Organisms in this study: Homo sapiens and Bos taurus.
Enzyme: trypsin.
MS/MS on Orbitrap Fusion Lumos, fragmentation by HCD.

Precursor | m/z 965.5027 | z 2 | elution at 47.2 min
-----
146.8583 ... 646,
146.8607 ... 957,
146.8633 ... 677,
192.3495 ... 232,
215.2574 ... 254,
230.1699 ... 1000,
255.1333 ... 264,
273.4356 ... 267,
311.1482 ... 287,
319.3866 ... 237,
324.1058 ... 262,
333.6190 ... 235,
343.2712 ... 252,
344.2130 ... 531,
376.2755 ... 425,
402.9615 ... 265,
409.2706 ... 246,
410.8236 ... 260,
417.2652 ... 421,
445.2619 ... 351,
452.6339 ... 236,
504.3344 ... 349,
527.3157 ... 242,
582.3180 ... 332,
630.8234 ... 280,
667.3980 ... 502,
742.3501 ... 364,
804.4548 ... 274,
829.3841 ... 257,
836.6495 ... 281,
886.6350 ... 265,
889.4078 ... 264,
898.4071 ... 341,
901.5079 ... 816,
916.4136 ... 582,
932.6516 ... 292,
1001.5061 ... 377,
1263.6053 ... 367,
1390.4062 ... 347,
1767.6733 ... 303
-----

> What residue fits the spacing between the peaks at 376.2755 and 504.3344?
The observed gap, 128.0589, agrees with the residue mass of glutamine (Q), 128.0586.

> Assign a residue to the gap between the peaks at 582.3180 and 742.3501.
For a gap of 160.0321, the match is cysteine (C) with carbamidomethylation, with residue mass 160.0306.

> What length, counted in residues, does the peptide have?
12 residues in total.

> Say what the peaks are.
230.1699 (intact tag), 344.2130 (b1), 376.2755 (y1), 417.2652 (a2), 445.2619 (b2), 504.3344 (y2), 582.3180 (b3), 667.3980 (y3), 742.3501 (b4), 804.4548 (y4), 829.3841 (b5), 898.4071 (b6-H2O), 901.5079 (y5), 916.4136 (b6), 1263.6053 (b9)

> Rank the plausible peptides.
  [TMT6plex]-NTHC[Carbamidomethyl]SSLPHYQK[TMT6plex]	0.99

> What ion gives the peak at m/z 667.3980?
m/z 667.3980 is due to y3, that is, the last 3 residues (YQK), charge 1+.